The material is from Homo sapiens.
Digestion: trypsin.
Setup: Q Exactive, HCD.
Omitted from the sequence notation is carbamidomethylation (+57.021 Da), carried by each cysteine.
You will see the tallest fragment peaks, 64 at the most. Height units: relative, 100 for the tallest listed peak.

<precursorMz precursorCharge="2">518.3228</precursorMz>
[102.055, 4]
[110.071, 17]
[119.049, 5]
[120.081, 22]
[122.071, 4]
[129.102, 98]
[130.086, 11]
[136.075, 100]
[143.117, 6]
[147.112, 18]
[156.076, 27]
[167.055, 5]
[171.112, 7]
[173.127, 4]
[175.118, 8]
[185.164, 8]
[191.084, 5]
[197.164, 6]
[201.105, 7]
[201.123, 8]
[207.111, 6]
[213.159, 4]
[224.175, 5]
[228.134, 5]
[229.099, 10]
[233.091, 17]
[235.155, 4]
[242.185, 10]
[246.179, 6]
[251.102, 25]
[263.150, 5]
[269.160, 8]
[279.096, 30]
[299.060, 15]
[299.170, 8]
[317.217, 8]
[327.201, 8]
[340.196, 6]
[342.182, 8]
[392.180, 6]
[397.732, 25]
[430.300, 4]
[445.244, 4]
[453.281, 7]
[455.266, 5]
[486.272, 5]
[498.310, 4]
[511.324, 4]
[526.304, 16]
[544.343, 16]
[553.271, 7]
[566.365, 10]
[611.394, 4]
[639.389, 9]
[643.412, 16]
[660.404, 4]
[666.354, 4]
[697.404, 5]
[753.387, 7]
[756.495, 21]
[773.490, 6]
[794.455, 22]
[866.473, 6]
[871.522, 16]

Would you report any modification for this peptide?
No modifications to list.

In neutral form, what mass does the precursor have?
The neutral mass is 1034.631 Da, from (m/z − 1.00728) × 2.

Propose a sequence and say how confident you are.
KLPMILALH
Chance of being right: 99%
Alternative assignments: none in contention

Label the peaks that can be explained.
y1 (156.076) | y2 (269.160) | y3 (340.196) | y4 (453.281) | y5 (566.365) | y6 (697.404) | y7 (794.455) | y7²⁺ (397.732) | b2 (242.185) | b2-H2O (224.175) | immonium H (110.071)

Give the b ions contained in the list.
b2.

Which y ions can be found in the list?
y1, y2, y3, y4, y5, y6 and y7.